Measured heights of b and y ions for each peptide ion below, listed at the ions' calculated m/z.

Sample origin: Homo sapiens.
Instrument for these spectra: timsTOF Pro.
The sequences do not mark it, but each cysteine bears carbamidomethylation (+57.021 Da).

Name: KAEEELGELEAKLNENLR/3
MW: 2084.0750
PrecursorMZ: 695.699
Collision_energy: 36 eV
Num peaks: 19
200.139 77 b2
329.182 73 b3
531.289 54 y4
600.341 100 y10(2+)
645.331 18 y5
693.373 38 y12(2+)
700.351 7 b6
749.915 71 y13(2+)
758.416 40 y6
814.436 57 y14(2+)
842.425 7 b15(2+)
878.957 75 y15(2+)
886.415 34 b8
957.548 51 y8
978.997 81 y17(2+)
1086.590 20 y9
1128.542 37 b10
1199.579 19 b11
1385.738 48 y12

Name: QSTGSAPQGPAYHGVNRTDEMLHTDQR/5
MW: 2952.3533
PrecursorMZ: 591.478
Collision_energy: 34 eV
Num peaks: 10
303.178 50 y2
328.659 75 y5(2+)
418.204 59 y3
515.243 89 y8(2+)
519.252 55 y4
656.311 50 y5
836.397 53 y14(2+)
904.926 100 y15(2+)
905.435 65 b18(2+)
1099.014 64 y19(2+)

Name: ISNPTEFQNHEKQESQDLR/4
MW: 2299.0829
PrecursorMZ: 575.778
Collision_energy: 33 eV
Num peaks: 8
288.203 47 y2
566.783 100 y9(2+)
618.321 42 y5
829.898 83 y13(2+)
875.422 67 y7
944.943 77 y15(2+)
993.469 35 y16(2+)
1003.517 23 y8